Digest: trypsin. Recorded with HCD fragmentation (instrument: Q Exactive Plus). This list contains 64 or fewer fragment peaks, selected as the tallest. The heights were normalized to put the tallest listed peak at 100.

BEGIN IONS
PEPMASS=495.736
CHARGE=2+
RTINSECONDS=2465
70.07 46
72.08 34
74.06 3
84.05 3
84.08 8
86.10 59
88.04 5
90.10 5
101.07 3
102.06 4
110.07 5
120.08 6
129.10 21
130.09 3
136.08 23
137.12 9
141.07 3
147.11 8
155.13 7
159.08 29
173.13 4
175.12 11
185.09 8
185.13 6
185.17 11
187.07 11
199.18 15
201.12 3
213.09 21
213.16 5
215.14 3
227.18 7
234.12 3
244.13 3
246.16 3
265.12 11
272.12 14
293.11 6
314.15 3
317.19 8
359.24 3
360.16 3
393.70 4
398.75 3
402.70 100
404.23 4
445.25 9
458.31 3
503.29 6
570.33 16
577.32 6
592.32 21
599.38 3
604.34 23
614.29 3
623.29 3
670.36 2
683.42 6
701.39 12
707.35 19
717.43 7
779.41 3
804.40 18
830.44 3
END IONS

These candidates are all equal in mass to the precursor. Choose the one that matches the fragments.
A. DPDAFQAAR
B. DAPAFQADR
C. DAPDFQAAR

C (DAPDFQAAR). Number of matched b and y ions: 6 for A, 5 for B and 9 for C.

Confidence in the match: 0.99
What each peak is: 175.12 -> y1+; 246.16 -> y2+; 317.19 -> y3+; 445.25 -> y4+; 592.32 -> y5+; 707.35 -> y6+; 804.40 -> y7+; 402.70 -> y7++; 187.07 -> b2+; 393.70 -> y7-H2O++; 88.04 -> a1+; 159.08 -> a2+; 185.09 -> internal PD-CO; 213.09 -> internal PD; 360.16 -> internal PDF; 70.07 -> Imm-P; 84.05 -> Imm-Q-NH3; 101.07 -> Imm-Q; 120.08 -> Imm-F